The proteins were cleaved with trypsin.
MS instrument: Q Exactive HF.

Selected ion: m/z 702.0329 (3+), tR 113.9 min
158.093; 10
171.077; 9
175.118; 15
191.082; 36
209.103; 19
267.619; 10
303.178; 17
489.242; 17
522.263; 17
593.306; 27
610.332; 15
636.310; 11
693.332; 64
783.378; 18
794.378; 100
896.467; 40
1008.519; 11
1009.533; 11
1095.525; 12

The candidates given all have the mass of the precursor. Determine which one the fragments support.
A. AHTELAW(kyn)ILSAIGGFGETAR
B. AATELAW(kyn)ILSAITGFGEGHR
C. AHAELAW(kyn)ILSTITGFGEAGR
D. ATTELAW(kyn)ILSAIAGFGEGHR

Answer: C

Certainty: 90%
Matched peaks:
y8 794.378
y7 693.332
b8 896.467
b6 593.306
b2 209.103
b7 783.378
y3 303.178
b5 522.263
y5 489.242
y1 175.118
y11 1095.525
y6 636.310
b9 1009.533
y10 1008.519
y1-NH3 158.093